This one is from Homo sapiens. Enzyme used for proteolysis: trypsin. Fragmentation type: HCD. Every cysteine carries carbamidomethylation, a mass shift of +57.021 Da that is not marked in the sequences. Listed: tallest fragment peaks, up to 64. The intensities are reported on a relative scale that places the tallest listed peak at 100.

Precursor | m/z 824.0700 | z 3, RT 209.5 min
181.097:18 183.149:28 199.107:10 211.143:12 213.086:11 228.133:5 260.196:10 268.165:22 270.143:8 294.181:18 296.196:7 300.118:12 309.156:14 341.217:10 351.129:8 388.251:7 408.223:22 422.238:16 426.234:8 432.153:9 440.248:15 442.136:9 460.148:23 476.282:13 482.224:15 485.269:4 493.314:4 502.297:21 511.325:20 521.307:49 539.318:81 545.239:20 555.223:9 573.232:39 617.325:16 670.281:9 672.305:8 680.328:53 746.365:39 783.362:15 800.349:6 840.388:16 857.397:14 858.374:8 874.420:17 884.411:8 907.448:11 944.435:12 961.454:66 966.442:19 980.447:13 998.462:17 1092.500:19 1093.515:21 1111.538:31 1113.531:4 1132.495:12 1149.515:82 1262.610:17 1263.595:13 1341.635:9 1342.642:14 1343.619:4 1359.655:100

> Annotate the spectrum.
y2+ +LK	260.196
y3+ +Q	388.251
y4+ +N	502.297
y5+ +D	617.325
y6+ +E	746.365
y7+ +Q	874.420
y8+ +S	961.454
y9+ +M	1092.500
y10+ +G	1149.515
y11+ +L	1262.610
y12+ +P	1359.655
y12++	680.328
y17++	966.442
b3+ +VGA	228.133
b5+ +PT	426.234
b6+ +I	539.318
b10+	998.462
b11+ +L	1111.538
y4-NH3+	485.269
y7-NH3+	857.397
y8-NH3+	944.435
y10-NH3+	1132.495
y12-H2O+	1341.635
y12-NH3+	1342.642
y20-NH3++	1113.531
b5-H2O+	408.223
b6-H2O+	521.307
b10-H2O+	980.447
a6+	511.325
internal PT-H2O	181.097
internal IP-CO	183.149
internal PT	199.107
internal IP	211.143
internal PD	213.086
internal PLG	268.165
internal APT	270.143
internal PDS	300.118
internal PDSC	460.148
internal PDSCL	573.232
internal PDSCLP	670.281

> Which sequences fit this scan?
VGAPTIPDSCLPLGMSQEDNQLK
Posterior probability: 0.99
Competing matches: -